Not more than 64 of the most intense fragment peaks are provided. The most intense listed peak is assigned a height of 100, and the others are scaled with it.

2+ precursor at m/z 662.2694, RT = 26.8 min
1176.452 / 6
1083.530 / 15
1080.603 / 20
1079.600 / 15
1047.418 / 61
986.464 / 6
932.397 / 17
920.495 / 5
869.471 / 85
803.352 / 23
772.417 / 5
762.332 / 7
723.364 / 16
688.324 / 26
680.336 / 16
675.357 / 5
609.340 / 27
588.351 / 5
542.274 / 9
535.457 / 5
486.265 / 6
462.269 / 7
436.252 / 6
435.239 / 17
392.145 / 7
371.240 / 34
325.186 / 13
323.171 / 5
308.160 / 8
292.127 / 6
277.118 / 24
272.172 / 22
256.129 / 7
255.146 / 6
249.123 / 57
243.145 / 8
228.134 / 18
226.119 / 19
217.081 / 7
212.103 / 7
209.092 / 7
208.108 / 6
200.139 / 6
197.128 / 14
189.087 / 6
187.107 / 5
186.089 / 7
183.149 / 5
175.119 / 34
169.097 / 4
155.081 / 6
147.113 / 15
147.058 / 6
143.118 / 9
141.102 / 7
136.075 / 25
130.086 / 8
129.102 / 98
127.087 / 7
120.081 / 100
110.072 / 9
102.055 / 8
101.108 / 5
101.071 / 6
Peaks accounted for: 102.06 E immonium; 120.08 F immonium; 175.12 y1+; 249.12 a2+; 255.15 y2-NH3+; 272.17 y2+; 277.12 b2+; 371.24 y3+; 392.15 b3+; 486.27 y4+; 688.32 y6+; 803.35 y7+; 932.40 y8+; 1047.42 y9+
Top candidate: FEDEDSDDVPR (confidence 0.99)
Modified residues: none; Chemical formula: C54H78N14O25; Calculated mass: 1322.5263 Da; Mass error: -1.5 ppm; Backbone bonds with an ion: 8 of 10; Protein: RNA-binding protein 25 (Rbm25, B2RY56); Position in protein: 693-703; Species: Mus musculus; Measured neutral mass: 1322.524 Da

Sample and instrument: Sample origin: Mus musculus. Sample details: material: intestinal crypt protein extract; treatment: circDmbt1 RNA probe pull-down; extract: biotin RNA probe pull-down eluate. Digested with trypsin. Instrument: Q Exactive (fragmentation by HCD).